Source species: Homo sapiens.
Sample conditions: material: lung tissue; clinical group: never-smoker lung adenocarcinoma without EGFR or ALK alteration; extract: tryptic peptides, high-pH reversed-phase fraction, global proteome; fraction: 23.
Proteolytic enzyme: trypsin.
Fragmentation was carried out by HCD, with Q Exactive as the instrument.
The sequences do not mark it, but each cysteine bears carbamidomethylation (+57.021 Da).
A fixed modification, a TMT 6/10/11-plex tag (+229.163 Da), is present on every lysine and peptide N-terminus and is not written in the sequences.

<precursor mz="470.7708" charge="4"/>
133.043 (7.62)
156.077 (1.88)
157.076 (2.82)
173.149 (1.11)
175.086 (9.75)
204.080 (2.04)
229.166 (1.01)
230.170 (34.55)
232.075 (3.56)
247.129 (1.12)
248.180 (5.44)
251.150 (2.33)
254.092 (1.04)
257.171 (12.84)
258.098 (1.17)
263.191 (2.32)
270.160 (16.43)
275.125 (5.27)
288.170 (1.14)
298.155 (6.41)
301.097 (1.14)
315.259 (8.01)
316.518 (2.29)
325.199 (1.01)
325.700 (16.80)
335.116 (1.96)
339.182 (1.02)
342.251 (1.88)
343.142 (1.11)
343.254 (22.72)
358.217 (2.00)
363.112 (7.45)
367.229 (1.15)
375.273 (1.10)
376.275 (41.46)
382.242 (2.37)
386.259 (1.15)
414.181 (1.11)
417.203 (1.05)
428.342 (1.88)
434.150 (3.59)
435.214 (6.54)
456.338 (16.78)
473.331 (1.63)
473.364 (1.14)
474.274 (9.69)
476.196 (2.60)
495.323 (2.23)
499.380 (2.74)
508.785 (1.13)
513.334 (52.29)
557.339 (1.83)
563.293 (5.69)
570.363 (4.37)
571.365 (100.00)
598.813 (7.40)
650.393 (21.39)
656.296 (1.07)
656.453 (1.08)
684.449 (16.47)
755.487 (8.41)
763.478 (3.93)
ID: LLDIACW(ox)IHHK
Conf.: 0.90
Modified residues: oxidation on W7 | Calculated monoisotopic mass: 1879.0544 Da | Error: -0.2 ppm | Matched intensity: 81% | Backbone bonds with an ion: 9 of 10 | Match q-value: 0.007 | Source protein: Cathepsin D (CTSD, P07339) | Observed mass: 1879.054 Da | Residues whose order the peaks leave open: C6-W7
Fragment ions:
133.043 (7.62) C(cam) immonium
156.077 (1.88) n/a
157.076 (2.82) n/a
173.149 (1.11) n/a
175.086 (9.75) n/a
204.080 (2.04) AC-CO internal
229.166 (1.01) n/a
230.170 (34.55) intact tag
232.075 (3.56) AC internal
247.129 (1.12) HH-CO internal
248.180 (5.44) n/a
251.150 (2.33) IH internal
254.092 (1.04) n/a
257.171 (12.84) y2^2+
258.098 (1.17) n/a
263.191 (2.32) n/a
270.160 (16.43) n/a
275.125 (5.27) HH internal
288.170 (1.14) n/a
298.155 (6.41) n/a
301.097 (1.14) n/a
315.259 (8.01) a1
316.518 (2.29) n/a
325.199 (1.01) n/a
325.700 (16.80) y3^2+
335.116 (1.96) CW(ox)-CO internal
339.182 (1.02) n/a
342.251 (1.88) n/a
343.142 (1.11) n/a
343.254 (22.72) b1
358.217 (2.00) n/a
363.112 (7.45) CW(ox) internal
367.229 (1.15) n/a
375.273 (1.10) n/a
376.275 (41.46) y1
382.242 (2.37) y4^2+
386.259 (1.15) n/a
414.181 (1.11) n/a
417.203 (1.05) n/a
428.342 (1.88) a2
434.150 (3.59) ACW(ox) internal
435.214 (6.54) n/a
456.338 (16.78) b2
473.331 (1.63) n/a
473.364 (1.14) n/a
474.274 (9.69) n/a
476.196 (2.60) CW(ox)I internal
495.323 (2.23) y2-H2O
499.380 (2.74) n/a
508.785 (1.13) n/a
513.334 (52.29) y2
557.339 (1.83) n/a
563.293 (5.69) y6^2+
570.363 (4.37) n/a
571.365 (100.00) b3
598.813 (7.40) y7^2+
650.393 (21.39) y3
656.296 (1.07) n/a
656.453 (1.08) a4
684.449 (16.47) b4
755.487 (8.41) b5
763.478 (3.93) y4